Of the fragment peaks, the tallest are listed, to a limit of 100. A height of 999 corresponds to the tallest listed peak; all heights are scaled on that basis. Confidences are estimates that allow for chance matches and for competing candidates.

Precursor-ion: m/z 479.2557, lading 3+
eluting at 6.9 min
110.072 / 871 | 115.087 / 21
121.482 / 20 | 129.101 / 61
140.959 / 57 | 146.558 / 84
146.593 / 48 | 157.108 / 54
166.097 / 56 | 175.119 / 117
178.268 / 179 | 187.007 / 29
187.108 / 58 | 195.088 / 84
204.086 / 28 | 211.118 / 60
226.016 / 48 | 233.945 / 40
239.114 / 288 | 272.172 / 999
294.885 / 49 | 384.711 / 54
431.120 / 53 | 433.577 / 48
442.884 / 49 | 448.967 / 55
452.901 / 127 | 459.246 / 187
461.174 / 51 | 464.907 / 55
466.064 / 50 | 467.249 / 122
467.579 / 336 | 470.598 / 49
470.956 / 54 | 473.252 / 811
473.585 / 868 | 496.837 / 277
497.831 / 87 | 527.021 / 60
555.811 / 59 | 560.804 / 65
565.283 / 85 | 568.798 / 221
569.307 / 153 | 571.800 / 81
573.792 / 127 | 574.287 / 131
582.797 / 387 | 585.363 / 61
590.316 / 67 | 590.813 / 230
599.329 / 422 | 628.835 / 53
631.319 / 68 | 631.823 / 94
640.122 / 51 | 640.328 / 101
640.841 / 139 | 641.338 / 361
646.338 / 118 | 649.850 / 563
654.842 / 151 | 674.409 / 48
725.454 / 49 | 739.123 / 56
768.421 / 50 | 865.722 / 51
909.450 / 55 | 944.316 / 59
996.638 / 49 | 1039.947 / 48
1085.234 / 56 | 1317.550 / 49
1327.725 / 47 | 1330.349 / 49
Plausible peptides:
#1 HTSVSRPGRGEPR - 99%
Mods: none | Molecular formula: C58H98N24O19 | Backbone bonds with an ion: 6 of 12 | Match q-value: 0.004 | Precursor neutral mass: 1434.745 Da
Fragment annotation: y(1) at 175.119 | y(2) at 272.172 | y(7) at 768.421 | y(7)++ at 384.711 | y(10)++ at 555.811 | y(11)++ at 599.329 | y(12)++ at 649.850 | b(2) at 239.114 | b(11)++ at 582.797 | b(12)++ at 631.319 | y(1)-H2O at 157.108 | y(11)-H2O++ at 590.316 | y(11)-NH3++ at 590.813 | y(12)-H2O++ at 640.841 | y(12)-NH3++ at 641.338 | b(11)-H2O++ at 573.792 | b(11)-NH3++ at 574.287 | a(2) at 211.118 | p-H2O+++ at 473.252 | p-NH3+++ at 473.585 | internal SV at 187.108 | immonium H at 110.072 | b(12)++ M+1 at 631.823

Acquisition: Sample: Homo sapiens. Protease: none. The spectra were recorded with HCD fragmentation.